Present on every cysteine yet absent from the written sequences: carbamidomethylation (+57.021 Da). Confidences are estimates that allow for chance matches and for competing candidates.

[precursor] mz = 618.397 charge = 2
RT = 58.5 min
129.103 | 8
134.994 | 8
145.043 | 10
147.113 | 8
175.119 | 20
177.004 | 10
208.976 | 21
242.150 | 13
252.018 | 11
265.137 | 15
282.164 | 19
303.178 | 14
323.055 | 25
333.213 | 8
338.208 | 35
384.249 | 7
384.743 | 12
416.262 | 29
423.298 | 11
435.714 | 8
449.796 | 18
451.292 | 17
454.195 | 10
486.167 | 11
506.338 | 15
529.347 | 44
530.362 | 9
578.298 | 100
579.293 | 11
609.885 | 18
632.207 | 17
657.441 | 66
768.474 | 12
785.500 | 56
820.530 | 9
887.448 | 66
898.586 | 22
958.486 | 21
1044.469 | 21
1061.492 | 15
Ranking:
1) (pyro)-QLLLQKLLQR | very strong, 99%
Modified residues: cyclisation to pyroglutamate on the N-terminus | Formula: C57H102N16O14 | Calculated monoisotopic mass: 1234.7761 Da | Protein: Probable ATP-dependent RNA helicase DDX41 (DDX41, Q9UJV9) | Location: 44-53 | Organism: Homo sapiens | Measured neutral mass: 1234.779 Da
Assigned peaks:
175.119 y1
242.150 int. LQ
303.178 y2
338.208 b3
384.743 y6-NH3^2
416.262 y3
423.298 a4
449.796 y7^2
451.292 b4
506.338 y8^2
529.347 y4
609.885 parent-NH3^2
657.441 y5
768.474 y6-NH3
785.500 y6
820.530 b7
898.586 y7

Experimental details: The sample analysed here came from Homo sapiens. Cleaved with trypsin. These are HCD spectra.